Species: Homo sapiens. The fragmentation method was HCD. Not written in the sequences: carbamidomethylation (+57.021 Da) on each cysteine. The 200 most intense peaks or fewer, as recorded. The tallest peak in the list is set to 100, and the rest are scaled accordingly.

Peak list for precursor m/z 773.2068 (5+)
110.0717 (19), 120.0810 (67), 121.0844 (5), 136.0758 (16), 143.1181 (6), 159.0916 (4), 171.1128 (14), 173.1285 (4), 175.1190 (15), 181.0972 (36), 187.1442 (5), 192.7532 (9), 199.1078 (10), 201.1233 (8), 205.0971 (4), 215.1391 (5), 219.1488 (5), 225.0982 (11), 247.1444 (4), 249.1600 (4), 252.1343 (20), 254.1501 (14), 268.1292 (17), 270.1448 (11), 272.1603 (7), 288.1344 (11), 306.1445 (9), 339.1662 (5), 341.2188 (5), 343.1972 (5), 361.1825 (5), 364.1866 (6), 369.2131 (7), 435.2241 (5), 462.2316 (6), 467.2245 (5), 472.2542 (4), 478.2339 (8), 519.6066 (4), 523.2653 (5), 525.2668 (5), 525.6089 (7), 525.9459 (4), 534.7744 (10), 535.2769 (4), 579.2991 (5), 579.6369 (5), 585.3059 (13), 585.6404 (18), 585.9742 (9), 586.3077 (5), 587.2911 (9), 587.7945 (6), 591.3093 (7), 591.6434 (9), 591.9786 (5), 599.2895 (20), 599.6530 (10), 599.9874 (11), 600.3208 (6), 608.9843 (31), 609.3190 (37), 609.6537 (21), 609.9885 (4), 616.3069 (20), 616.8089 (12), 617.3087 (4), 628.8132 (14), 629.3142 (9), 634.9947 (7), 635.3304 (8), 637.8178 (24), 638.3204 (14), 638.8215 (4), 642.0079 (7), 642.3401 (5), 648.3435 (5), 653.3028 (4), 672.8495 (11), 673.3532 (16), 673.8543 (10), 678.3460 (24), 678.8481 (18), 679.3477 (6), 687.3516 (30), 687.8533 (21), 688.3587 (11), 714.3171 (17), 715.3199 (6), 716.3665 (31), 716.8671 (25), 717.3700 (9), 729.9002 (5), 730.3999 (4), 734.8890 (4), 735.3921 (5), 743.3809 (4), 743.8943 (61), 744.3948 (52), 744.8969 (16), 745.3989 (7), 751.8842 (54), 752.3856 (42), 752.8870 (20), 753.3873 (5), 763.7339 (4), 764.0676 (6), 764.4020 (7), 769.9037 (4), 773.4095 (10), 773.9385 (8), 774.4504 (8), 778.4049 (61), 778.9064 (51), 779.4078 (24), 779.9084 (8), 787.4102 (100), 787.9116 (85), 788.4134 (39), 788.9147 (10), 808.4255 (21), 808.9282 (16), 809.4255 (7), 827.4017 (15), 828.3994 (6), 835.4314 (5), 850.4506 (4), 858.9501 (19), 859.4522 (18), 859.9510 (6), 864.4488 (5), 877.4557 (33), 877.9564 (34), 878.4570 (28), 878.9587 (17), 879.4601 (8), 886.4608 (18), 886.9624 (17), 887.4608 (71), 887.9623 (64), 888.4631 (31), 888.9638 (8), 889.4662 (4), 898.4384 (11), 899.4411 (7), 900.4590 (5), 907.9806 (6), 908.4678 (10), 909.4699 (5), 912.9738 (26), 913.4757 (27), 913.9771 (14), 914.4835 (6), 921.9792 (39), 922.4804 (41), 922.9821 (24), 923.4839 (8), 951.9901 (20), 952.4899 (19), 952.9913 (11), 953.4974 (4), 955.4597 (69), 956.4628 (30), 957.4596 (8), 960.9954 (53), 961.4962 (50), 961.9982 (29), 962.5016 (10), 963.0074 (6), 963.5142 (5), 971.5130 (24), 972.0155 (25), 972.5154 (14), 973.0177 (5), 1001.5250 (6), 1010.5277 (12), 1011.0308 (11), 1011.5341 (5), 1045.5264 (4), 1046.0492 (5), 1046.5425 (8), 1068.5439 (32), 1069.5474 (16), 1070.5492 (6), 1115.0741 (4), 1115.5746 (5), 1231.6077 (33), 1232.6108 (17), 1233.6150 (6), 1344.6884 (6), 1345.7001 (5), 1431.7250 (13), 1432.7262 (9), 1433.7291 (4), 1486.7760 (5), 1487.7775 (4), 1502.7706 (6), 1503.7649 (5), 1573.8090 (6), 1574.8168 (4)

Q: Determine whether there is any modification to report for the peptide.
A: No, nothing to report.

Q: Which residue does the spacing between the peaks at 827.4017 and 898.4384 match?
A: Difference 71.0367, in line with alanine (A) (residue mass 71.0371).

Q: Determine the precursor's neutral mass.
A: With 1.00728 as the proton mass, (m/z − 1.00728) × 5 = 3860.998 Da.

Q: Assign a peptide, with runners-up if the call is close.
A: HSELWGVVHGATVLSPTAVFGTLASLYLGALDHTADR [very strong]

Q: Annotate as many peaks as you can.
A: 175.12 y1, 361.18 y3, 181.10 y3^2, 462.23 y4, 599.29 y5, 714.32 y6, 827.40 y7, 898.44 y8, 955.46 y9, 478.23 y9^2, 1068.54 y10, 534.77 y10^2, 1231.61 y11, 616.31 y11^2, 1344.69 y12, 672.85 y12^2, 1431.73 y13, 716.37 y13^2, 1502.77 y14, 751.88 y14^2, 808.43 y15^2, 858.95 y16^2, 887.46 y17^2, 961.00 y18^2, 1010.53 y19^2, 1046.05 y20^2, 763.73 y22^3, 225.10 b2, 467.22 b4, 653.30 b5, 908.47 b8, 1045.53 b9, 523.27 b9^2, 587.29 b11^2, 637.82 b12^2, 687.35 b13^2, 1486.78 b14, 743.89 b14^2, 1573.81 b15, 787.41 b15^2, 886.46 b17^2, 591.31 b17^3, 921.98 b18^2, 971.51 b19^2, 951.99 y18-H2O^2, 1001.53 y19-H2O^2, 628.81 b12-H2O^2, 678.35 b13-H2O^2, 734.89 b14-H2O^2, 778.40 b15-H2O^2, 877.46 b17-H2O^2, 912.97 b18-H2O^2, 1115.07 b22-H2O^2, 143.12 int AV-CO, 171.11 int AV, 173.13 int TV-CO, 187.14 int TL-CO, 199.11 int PT, 201.12 int TV, 205.10 int FG, 215.14 int TL, 219.15 int VF-CO, 247.14 int VF, 252.13 int PTA-H2O, 254.15 int ATV-H2O, 270.14 int PTA, 272.16 int ATV, 288.13 int FGT-H2O, 306.14 int FGT, 343.20 int GTLA, 364.19 int SLY, 369.21 int PTAV, 435.22 int ASLY, 110.07 imm. H, 120.08 imm. F, 136.08 imm. Y, 159.09 imm. W, 121.08 imm. F+i, 535.28 y10^2+i, 587.79 b11^2+i, 591.64 b17^3+i, 591.98 b17^3+2i, 616.81 y11^2+i, 617.31 y11^2+2i, 629.31 b12-H2O^2+i, 638.32 b12^2+i, 638.82 b12^2+2i, 673.35 y12^2+i, 673.85 y12^2+2i, 678.85 b13-H2O^2+i, 679.35 b13-H2O^2+2i, 687.85 b13^2+i, 688.36 b13^2+2i, 715.32 y6+i, 716.87 y13^2+i, 717.37 y13^2+2i, 735.39 b14-H2O^2+i, 744.39 b14^2+i, 744.90 b14^2+2i, 745.40 b14^2+3i, 752.39 y14^2+i, 752.89 y14^2+2i, 753.39 y14^2+3i, 764.07 y22^3+i, 764.40 y22^3+2i, 778.91 b15-H2O^2+i, 779.41 b15-H2O^2+2i, 779.91 b15-H2O^2+3i, 787.91 b15^2+i, 788.41 b15^2+2i, 788.91 b15^2+3i, 808.93 y15^2+i, 809.43 y15^2+2i, 828.40 y7+i, 859.45 y16^2+i, 859.95 y16^2+2i, 877.96 b17-H2O^2+i, 878.46 b17-H2O^2+2i, 878.96 b17-H2O^2+3i, 886.96 b17^2+i, 887.96 y17^2+i, 888.46 y17^2+2i, 888.96 y17^2+3i, 899.44 y8+i, 909.47 b8+i, 913.48 b18-H2O^2+i, 913.98 b18-H2O^2+2i, 914.48 b18-H2O^2+3i, 922.48 b18^2+i, 922.98 b18^2+2i, 923.48 b18^2+3i, 952.49 y18-H2O^2+i, 952.99 y18-H2O^2+2i, 953.50 y18-H2O^2+3i, 956.46 y9+i, 957.46 y9+2i, 961.50 y18^2+i, 962.00 y18^2+2i, 962.50 y18^2+3i, 972.02 b19^2+i, 972.52 b19^2+2i, 973.02 b19^2+3i, 1011.03 y19^2+i, 1011.53 y19^2+2i, 1046.54 y20^2+i, 1069.55 y10+i, 1070.55 y10+2i, 1115.57 b22-H2O^2+i, 1232.61 y11+i, 1233.62 y11+2i, 1345.70 y12+i, 1432.73 y13+i, 1433.73 y13+2i, 1487.78 b14+i, 1503.76 y14+i, 1574.82 b15+i